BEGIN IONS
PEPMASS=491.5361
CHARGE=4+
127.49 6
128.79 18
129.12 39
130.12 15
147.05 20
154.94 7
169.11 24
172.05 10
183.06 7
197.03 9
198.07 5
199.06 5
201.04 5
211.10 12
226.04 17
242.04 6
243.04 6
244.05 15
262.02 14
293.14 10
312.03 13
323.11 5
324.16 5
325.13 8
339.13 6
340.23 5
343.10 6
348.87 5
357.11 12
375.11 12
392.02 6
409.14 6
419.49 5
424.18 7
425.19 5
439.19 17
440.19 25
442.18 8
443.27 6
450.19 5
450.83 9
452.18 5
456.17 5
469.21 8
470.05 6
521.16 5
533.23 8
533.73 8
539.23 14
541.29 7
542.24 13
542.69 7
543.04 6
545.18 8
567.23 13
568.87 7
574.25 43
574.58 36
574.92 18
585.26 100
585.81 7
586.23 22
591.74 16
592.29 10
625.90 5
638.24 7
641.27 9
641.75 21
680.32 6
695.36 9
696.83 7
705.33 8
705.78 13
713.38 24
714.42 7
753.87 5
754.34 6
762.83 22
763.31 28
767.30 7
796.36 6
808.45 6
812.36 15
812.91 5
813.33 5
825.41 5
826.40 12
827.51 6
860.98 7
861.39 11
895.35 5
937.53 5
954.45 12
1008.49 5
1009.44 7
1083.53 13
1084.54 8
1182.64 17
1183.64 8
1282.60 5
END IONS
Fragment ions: 147.05 y1 +K; 262.02 y2 +D; 375.11 y3 +L; 585.26 y5 +PL; 293.14 y5^2; 713.38 y6 +K; 826.40 y7 +L; 954.45 y8 +Q; 1083.53 y9 +E; 1182.64 y10 +V; 591.74 y10^2; 641.75 y11^2 +V; 705.78 y12^2 +K; 762.83 y13^2 +D; 812.36 y14^2 +V; 861.39 y15^2 +P; 574.25 y15^3; 243.04 b3 +AGN; 439.19 b5 +PV; 1009.44 b10; 244.05 y2-18; 567.23 y5-18; 695.36 y6-18; 808.45 y7-18; 226.04 b3-17; 323.11 b4-17; 129.12 b2 or y1-18; 357.11 y3-18 or y6^2; 542.24 y9^2 or y14^3; 714.42 y6 M+1; 827.51 y7 M+1; 1084.54 y9 M+1; 1183.64 y10 M+1
Proposed peptide: AGNPVDKVVEQLKPLLDK 0.99
Theoretical neutral mass: 1962.1150 Da; Precursor mass error: +0.2 ppm; Matched intensity: 49%; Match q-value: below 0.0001; Source protein: 6-phosphogluconate dehydrogenase, decarboxylating (Tery_1834, Q114I4); Protein positions: 77-94; Organism: Trichodesmium erythraeum; Measured neutral mass: 1962.115 Da

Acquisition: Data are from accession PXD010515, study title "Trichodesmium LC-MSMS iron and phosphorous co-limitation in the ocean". The origin of the sample is Trichodesmium erythraeum IMS101. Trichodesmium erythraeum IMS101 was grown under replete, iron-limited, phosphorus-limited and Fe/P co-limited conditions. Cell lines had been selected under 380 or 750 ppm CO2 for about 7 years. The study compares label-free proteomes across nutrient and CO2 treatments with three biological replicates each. Sample details: strain: IMS101. The peptides result from digestion with trypsin. The instrument was Orbitrap Fusion. Fragment tolerance: 0.5 m/z.